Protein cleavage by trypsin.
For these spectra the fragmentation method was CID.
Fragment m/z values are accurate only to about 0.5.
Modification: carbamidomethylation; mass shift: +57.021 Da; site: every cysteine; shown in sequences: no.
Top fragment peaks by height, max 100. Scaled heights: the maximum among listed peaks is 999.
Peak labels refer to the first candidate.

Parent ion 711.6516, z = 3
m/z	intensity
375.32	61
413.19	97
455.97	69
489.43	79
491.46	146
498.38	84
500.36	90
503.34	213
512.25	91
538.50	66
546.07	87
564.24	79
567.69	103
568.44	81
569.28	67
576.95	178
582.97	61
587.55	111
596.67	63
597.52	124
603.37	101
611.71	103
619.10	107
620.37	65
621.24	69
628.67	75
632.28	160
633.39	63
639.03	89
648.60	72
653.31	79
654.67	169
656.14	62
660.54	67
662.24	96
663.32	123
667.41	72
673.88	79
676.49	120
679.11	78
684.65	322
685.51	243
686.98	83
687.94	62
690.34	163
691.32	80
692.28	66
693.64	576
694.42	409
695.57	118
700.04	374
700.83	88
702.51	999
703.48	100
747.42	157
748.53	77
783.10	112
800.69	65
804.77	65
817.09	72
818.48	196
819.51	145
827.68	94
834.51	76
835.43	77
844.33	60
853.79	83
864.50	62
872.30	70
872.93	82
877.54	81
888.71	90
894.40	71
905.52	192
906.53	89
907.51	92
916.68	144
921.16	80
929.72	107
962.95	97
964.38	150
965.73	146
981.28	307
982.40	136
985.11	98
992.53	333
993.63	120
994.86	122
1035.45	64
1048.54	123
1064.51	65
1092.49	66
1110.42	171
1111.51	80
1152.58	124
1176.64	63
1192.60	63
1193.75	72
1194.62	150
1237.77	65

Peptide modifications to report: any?
Yes, it bears oxidation on M12.

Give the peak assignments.
503.34 y4, 632.28 y5 +E, 747.42 y6 +D, 894.40 y7 +M(+15.99), 981.28 y8 +S, 1110.42 y9 +E, 916.68 y15^2, 512.25 b9^2, 1152.58 b10 +E, 576.95 b10^2, 620.37 b11^2 +S, 693.64 b12^2 +M(+15.99), 872.30 b15^2 +DEL, 929.72 b16^2 +N, 964.38 y8-17, 413.19 b4-17, 684.65 b12-18^2, 633.39 y5 iso1, 748.53 y6 iso1, 982.40 y8 iso1, 1111.51 y9 iso1

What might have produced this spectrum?
#1 DSVQQHNTLESM(+15.99)DELNEK [0.99]

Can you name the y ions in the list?
y4, y5, y6, y7, y8, y9 and y15.

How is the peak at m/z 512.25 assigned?
At m/z 512.25 the ion is b9^2, which denotes the first 9 residues (DSVQQHNTL), charge 2+.